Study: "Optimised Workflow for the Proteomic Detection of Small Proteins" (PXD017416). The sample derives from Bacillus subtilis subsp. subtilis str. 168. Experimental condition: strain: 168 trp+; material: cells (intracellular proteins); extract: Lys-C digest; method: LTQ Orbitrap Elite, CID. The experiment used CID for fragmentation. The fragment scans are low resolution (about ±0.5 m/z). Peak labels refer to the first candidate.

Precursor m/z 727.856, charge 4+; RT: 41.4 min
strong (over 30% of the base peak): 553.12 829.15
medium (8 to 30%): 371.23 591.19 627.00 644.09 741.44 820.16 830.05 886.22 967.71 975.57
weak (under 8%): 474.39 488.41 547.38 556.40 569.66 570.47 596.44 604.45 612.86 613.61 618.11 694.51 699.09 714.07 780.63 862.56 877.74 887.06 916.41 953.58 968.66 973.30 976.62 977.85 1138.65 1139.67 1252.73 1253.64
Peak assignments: y_6 (741.44), y_6^2 (371.23), y_11^2 (644.09), y_12^2 (694.51), y_14^2 (780.63), y_15^2 (829.15), y_15^3 (553.12), y_16^2 (886.22), y_16^3 (591.19), y_17^2 (967.71), b_4 (474.39), b_7 (862.56), b_8 (975.57), b_9 (1138.65), b_10 (1252.73), b_10^2 (627.00), y_13-H2O^2 (714.07), y_15-H2O^2 (820.16), b_8 M+1 (976.62), b_9 M+1 (1139.67), b_10 M+1 (1253.64)
Candidate: VARFIC(cam)DIYNPDGTPFEGDPRNNLK
Conf.: 90%
Runners-up: nothing close
PTMs: carbamidomethylation on C6; Chemical formula: C128H194N36O40S; Share of listed intensity explained: 76%; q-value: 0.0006; Protein match: Glutamine synthetase (glnA, P12425); Protein's organism: Bacillus subtilis; Neutral mass: 2907.395 Da; Residues whose order the peaks leave open: V1-F4, I5-D7, D12-G13, P15-D19, P20-K25